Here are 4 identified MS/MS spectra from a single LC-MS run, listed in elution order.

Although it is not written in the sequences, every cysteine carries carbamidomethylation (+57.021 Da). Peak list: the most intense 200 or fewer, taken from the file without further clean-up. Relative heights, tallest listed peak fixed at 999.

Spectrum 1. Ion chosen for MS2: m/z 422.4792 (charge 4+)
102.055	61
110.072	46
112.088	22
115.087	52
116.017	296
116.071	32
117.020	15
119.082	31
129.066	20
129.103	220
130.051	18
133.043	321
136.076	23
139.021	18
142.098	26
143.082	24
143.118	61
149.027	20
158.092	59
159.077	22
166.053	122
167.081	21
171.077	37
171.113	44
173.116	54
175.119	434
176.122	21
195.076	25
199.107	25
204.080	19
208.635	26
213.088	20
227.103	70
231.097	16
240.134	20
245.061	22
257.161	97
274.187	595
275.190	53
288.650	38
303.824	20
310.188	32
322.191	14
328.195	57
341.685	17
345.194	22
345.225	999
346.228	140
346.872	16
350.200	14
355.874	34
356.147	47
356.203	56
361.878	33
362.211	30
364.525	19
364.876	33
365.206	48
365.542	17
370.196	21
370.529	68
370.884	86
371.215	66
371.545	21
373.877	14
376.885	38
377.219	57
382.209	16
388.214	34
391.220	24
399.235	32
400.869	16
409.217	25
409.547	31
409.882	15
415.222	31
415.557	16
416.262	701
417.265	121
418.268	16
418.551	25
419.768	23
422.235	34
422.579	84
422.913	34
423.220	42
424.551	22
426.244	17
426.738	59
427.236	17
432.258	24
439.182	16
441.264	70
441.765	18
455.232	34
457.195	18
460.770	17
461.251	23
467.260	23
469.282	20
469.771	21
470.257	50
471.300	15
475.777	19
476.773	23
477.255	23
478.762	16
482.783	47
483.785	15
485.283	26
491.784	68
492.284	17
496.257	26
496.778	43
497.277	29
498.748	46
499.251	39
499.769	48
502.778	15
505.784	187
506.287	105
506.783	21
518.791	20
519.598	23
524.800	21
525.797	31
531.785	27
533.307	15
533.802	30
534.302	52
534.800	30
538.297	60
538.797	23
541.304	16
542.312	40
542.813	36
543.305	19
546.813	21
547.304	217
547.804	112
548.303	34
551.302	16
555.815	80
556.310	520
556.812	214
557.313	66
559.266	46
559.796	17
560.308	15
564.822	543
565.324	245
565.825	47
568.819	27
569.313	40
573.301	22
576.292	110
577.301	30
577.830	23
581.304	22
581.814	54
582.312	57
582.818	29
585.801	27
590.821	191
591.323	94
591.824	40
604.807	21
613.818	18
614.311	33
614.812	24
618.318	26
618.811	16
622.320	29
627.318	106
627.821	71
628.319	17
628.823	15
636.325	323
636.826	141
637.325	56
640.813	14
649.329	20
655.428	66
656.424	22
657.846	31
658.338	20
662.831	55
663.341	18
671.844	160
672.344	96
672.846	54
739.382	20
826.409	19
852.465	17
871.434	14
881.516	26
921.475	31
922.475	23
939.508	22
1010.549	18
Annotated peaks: 175.119: y1, 274.187: y2, 345.225: y3, 173.116: y3++, 416.262: y4, 208.635: y4++, 576.292: y5, 288.650: y5++, 655.428: b5, 881.516: b7, 441.264: b7++, 505.784: b8++, 556.310: b9++, 636.325: b10++, 424.551: b10+++, 671.844: b11++, 158.092: y1-NH3, 257.161: y2-NH3, 328.195: y3-NH3, 399.235: y4-NH3, 559.266: y5-NH3, 432.258: b7-H2O++, 496.778: b8-H2O++, 547.304: b9-H2O++, 627.318: b10-H2O++, 115.087: int. AA-CO, 143.082: int. AA, 143.118: int. AV-CO, 171.113: int. AV, 199.107: int. PE-CO, 213.088: int. ET-H2O, 227.103: int. PE, 231.097: int. ET, 356.147: int. PEE, 457.195: int. PEET, 102.055: imm E, 112.088: imm R-NH3, 133.043: imm C(cam), 176.122: y1 M+1, 275.190: y2 M+1, 346.228: y3 M+1, 417.265: y4 M+1, 418.268: y4 M+2, 441.765: b7++ M+1, 497.277: b8-H2O++ M+1, 506.287: b8++ M+1, 547.804: b9-H2O++ M+1, 548.303: b9-H2O++ M+2, 556.812: b9++ M+1, 557.313: b9++ M+2, 577.301: y5 M+1, 627.821: b10-H2O++ M+1, 628.319: b10-H2O++ M+2, 628.823: b10-H2O++ M+3, 636.826: b10++ M+1, 637.325: b10++ M+2, 672.344: b11++ M+1, 672.846: b11++ M+2
Candidate: IKREKPEETCAAVR 0.90
Theoretical neutral mass: 1685.8883 Da; Share of listed intensity explained: 56%

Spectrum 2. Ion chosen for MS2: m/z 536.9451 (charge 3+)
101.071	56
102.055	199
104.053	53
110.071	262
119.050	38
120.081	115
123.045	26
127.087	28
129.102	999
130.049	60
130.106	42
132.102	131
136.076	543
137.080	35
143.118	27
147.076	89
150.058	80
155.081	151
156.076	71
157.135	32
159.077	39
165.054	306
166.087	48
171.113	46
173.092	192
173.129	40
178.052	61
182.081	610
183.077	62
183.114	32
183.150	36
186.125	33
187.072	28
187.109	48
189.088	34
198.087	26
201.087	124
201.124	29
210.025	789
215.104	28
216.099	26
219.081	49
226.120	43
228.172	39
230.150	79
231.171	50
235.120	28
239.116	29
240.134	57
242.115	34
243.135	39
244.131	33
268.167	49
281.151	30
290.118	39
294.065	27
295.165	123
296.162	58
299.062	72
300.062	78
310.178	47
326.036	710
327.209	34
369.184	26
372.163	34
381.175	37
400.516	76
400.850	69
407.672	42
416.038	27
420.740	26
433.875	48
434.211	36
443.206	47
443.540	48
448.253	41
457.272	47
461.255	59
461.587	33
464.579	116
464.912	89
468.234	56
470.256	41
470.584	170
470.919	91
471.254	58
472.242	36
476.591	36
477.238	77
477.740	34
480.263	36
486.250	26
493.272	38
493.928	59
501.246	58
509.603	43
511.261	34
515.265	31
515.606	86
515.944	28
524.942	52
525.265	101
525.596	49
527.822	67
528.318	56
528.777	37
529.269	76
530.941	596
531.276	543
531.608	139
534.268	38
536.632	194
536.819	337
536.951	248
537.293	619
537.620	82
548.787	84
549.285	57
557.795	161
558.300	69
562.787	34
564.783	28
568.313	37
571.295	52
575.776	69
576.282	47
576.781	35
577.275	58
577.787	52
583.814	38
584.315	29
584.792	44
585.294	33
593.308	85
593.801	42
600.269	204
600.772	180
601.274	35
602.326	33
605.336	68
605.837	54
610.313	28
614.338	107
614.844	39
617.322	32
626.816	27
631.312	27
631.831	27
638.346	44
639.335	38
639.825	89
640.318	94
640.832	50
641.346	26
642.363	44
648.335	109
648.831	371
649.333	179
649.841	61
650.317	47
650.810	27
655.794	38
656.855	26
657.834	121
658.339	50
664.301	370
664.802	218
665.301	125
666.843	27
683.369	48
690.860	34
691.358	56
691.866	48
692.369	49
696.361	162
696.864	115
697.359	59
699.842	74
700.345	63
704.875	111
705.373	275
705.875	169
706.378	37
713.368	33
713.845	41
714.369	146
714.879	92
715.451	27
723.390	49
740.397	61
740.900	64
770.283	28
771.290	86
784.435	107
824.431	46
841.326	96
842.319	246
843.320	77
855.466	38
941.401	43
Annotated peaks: 182.081: y1, 295.165: y2, 638.346: y5, 448.253: y7++, 583.814: y9++, 648.335: y10++, 704.875: y11++, 740.397: y12++, 493.928: y12+++, 201.087: b2, 443.206: b4, 486.250: b8++, 657.834: b11++, 714.369: b12++, 639.335: y10-H2O++, 639.825: y10-NH3++, 696.361: y11-NH3++, 183.077: b2-H2O, 296.162: b3-H2O, 824.431: b7-H2O, 477.238: b8-H2O++, 534.268: b9-H2O++, 584.792: b10-H2O++, 648.831: b11-H2O++, 705.373: b12-H2O++, 102.055: a1, 173.092: a2, 530.941: prec-H2O+++, 529.269: int. ERDK, 136.076: imm Y, 137.080: imm Y M+1, 477.740: b8-H2O++ M+1, 531.276: prec-H2O+++ M+1, 531.608: prec-H2O+++ M+2, 584.315: y9++ M+1, 585.294: b10-H2O++ M+1, 649.333: b11-H2O++ M+1, 658.339: b11++ M+1, 696.864: y11-NH3++ M+1, 705.875: b12-H2O++ M+1, 706.378: b12-H2O++ M+2, 740.900: y12++ M+1
Candidate: EAIERDKENTKLY 0.98
Theoretical neutral mass: 1607.8155 Da; Share of listed intensity explained: 31%; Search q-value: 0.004

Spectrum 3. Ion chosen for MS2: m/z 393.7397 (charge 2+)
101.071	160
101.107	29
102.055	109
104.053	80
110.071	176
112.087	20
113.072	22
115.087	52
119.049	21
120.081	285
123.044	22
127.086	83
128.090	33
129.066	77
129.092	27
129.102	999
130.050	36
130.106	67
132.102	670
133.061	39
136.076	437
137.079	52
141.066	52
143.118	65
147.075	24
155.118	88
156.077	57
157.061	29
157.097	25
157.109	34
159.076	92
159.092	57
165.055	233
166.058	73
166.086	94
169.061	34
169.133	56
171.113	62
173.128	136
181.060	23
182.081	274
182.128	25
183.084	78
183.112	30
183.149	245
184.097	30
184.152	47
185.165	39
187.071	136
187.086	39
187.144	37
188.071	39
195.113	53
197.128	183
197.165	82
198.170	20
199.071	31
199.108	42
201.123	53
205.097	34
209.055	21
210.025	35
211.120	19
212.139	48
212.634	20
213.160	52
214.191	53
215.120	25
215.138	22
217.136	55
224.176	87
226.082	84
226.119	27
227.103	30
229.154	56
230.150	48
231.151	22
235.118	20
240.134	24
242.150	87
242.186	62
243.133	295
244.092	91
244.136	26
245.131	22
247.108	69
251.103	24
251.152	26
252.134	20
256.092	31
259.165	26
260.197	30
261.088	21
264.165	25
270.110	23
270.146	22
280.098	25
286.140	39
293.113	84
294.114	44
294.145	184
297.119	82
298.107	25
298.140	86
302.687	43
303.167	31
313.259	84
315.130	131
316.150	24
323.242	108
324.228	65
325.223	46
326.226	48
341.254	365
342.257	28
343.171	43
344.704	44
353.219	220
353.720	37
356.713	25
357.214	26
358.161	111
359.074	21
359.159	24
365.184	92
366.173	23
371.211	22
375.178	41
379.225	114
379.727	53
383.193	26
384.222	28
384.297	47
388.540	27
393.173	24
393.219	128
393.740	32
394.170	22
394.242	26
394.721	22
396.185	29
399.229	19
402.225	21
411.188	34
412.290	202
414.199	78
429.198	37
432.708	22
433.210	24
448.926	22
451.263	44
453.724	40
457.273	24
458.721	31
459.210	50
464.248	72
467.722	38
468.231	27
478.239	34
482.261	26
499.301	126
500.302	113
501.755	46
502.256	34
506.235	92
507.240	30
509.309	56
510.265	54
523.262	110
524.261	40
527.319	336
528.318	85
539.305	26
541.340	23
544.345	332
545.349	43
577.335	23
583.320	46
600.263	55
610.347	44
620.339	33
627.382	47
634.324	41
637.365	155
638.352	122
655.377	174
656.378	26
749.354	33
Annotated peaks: 132.102: y1, 242.186: b2, 341.254: b3, 412.290: b4, 527.319: b5, 264.165: b5++, 655.377: b6, 242.150: y2-H2O, 243.133: y2-NH3, 358.161: y3-NH3, 429.198: y4-NH3, 224.176: b2-H2O, 323.242: b3-H2O, 324.228: b3-NH3, 509.309: b5-H2O, 637.365: b6-H2O, 638.352: b6-NH3, 101.107: a1, 214.191: a2, 313.259: a3, 384.297: a4, 627.382: a6, 393.740: prec++, 286.140: int. VAD, 315.130: int. ADQ, 414.199: int. VADQ, 101.071: imm Q, 244.136: y2-NH3 M+1, 342.257: b3 M+1, 394.242: prec++ M+1, 528.318: b5 M+1, 656.378: b6 M+1
Candidate: KIVADQL 0.90
Theoretical neutral mass: 785.4647 Da; Share of listed intensity explained: 28%; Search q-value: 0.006

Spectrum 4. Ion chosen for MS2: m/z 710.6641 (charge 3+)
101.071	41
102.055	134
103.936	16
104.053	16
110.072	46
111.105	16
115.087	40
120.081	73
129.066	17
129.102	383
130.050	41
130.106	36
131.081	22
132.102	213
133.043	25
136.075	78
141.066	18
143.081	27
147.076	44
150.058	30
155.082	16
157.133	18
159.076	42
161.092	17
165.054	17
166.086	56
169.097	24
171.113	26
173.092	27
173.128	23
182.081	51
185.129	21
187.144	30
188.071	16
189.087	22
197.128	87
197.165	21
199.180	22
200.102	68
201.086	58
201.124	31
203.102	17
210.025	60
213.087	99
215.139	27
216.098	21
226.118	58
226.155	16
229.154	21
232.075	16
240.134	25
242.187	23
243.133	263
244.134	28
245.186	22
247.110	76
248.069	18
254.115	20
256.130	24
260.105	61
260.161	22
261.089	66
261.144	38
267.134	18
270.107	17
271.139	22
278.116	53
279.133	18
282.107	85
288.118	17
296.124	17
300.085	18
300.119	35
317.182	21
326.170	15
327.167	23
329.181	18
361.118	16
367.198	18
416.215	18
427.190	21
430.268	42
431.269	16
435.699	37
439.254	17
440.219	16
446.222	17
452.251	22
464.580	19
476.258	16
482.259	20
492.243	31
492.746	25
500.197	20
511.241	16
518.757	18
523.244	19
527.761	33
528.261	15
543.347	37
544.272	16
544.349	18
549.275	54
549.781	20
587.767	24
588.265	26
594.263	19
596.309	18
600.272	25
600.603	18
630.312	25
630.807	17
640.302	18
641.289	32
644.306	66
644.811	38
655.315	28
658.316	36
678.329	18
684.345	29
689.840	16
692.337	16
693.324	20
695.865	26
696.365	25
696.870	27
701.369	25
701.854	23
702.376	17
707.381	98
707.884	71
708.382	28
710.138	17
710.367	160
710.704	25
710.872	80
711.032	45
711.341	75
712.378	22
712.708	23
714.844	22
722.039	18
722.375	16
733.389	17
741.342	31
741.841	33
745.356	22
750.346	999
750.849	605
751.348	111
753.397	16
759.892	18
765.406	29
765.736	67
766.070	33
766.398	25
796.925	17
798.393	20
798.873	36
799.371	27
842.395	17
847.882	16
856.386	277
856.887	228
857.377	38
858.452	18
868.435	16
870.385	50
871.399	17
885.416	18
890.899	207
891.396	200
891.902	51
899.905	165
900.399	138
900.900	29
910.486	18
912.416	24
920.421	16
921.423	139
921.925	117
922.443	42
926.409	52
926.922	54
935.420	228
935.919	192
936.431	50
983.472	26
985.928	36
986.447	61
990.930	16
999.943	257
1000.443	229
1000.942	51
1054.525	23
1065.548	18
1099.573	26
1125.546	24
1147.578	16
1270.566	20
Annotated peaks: 132.102: y1, 261.144: y2, 986.447: y17++, 159.076: b2, 288.118: b3, 523.244: b9++, 587.767: b10++, 644.306: b11++, 750.346: b13++, 798.873: b14++, 856.386: b15++, 899.905: b16++, 935.420: b17++, 999.943: b18++, 243.133: y2-H2O, 141.066: b2-H2O, 270.107: b3-H2O, 741.342: b13-H2O++, 741.841: b13-NH3++, 890.899: b16-H2O++, 926.409: b17-H2O++, 990.930: b18-H2O++, 131.081: a2, 173.092: int. AE-CO, 201.086: int. AE, 213.087: int. PD, 282.107: int. PDS-H2O, 300.119: int. PDS, 326.170: int. IPD, 500.197: int. PDSAE, 102.055: imm E, 133.043: imm C(cam), 244.134: y2-H2O M+1, 588.265: b10++ M+1, 644.811: b11++ M+1, 750.849: b13++ M+1, 751.348: b13++ M+2, 799.371: b14++ M+1, 856.887: b15++ M+1, 891.396: b16-H2O++ M+1, 891.902: b16-H2O++ M+2, 900.399: b16++ M+1, 900.900: b16++ M+2, 935.919: b17++ M+1, 1000.443: b18++ M+1, 1000.942: b18++ M+2
Candidate: ASEDGRCIREIPDPDSAEL 0.99
Theoretical neutral mass: 2128.9695 Da; Share of listed intensity explained: 52%; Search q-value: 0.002

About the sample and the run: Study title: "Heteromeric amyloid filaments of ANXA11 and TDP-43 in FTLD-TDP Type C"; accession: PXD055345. The biological source of the sample is Homo sapiens. Sample details: material: prefrontal cortex, sarkosyl-insoluble filament extract; clinical group: FTLD-TDP type C; extract: sarkosyl-insoluble, chymotrypsin digest; fraction: 1. Proteins were proteolysed with chymotrypsin. Fragmentation by HCD; spectra measured on Q Exactive Plus.